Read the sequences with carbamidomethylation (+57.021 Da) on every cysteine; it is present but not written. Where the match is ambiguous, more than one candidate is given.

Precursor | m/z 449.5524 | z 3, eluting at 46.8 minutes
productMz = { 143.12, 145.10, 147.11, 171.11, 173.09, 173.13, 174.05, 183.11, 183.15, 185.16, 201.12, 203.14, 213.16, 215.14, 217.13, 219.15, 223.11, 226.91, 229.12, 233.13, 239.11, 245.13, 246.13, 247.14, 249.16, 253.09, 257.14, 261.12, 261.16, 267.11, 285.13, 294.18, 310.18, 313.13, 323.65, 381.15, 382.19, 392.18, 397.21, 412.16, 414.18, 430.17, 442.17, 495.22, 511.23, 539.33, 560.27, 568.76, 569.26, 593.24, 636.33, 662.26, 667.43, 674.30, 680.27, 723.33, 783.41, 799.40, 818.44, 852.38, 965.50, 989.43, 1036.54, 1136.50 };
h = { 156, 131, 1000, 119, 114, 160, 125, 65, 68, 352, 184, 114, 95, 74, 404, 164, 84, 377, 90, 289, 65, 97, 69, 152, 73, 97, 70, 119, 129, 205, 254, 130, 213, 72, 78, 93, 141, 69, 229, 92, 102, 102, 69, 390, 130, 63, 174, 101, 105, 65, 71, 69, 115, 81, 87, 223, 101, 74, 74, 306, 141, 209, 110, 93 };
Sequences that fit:
#1 IPFHQ(+0.98)YYSYK (firm)
Formula: C67H87N13O17; Precursor mass error: +0.8 ppm; Protein: Cytochrome b (cytb, D2CJ60); Location: 137-146; Measured neutral mass: 1345.635 Da
Annotation: 147.11 = y1 | 495.22 = y7++ | 852.38 = y6 | 397.21 = y3 | 723.33 = y5 | 310.18 = y2 | 989.43 = y7 | 560.27 = y4 | 382.19 = int(PFH) | 511.23 = int(PFHQ(+0.98)) | 569.26 = y8++ iso1 | 414.18 = int(FHQ(+0.98)) | 430.17 = int(HQ(+0.98)Y) | 568.76 = y8++ | 1136.50 = y8 | 674.30 = int(PFHQ(+0.98)Y) | 183.15 = a2 | 593.24 = int(HQ(+0.98)YY)

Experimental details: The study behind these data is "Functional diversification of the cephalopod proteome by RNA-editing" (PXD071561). The sample comes from Doryteuthis pealeii. The protein sample was treated with trypsin for digestion. Fragment spectra were generated by HCD and measured on Orbitrap Exploris 480.